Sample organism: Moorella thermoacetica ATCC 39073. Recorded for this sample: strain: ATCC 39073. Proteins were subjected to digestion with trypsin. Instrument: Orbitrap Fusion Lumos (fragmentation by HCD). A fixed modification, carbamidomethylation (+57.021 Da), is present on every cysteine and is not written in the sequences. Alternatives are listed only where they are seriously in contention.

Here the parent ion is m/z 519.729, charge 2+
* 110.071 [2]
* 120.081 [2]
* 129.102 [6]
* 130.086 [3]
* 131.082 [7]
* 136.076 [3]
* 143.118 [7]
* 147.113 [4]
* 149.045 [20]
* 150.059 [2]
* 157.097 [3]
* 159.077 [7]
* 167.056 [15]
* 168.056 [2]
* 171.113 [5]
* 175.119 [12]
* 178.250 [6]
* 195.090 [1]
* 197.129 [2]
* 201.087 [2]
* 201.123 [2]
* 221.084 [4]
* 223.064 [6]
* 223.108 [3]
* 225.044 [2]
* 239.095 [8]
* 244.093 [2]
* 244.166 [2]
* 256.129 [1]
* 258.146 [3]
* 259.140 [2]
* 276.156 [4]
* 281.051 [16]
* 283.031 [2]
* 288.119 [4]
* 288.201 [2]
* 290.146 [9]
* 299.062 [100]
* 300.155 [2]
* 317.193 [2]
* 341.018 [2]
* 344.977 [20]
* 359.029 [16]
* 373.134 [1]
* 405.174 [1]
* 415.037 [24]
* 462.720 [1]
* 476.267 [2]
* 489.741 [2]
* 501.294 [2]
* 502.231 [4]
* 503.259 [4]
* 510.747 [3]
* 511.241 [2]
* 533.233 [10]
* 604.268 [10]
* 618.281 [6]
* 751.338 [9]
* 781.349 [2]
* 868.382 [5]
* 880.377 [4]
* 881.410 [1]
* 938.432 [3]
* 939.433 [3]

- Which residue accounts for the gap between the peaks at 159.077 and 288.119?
  The distance between the peaks is 129.042, which fits the residue mass of glutamate (E), 129.043.

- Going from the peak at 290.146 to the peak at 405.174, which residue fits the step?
  The step is 115.028; aspartate (D) has residue mass 115.027 and matches it.

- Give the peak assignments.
  120.081 (imm. F), 131.082 (a2+), 159.077 (b2+), 175.119 (y1+), 288.119 (b3+), 290.146 (y2+), 405.174 (y3+), 533.233 (y5+), 604.268 (y6+), 751.338 (y7+), 880.377 (y8+)

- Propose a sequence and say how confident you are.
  {"SAEFAGADDR": 0.99}

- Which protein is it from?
  Cobalt transport protein CbiN (cbiN, Q2RJ54), residues 27 to 36.

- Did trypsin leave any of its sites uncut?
  None.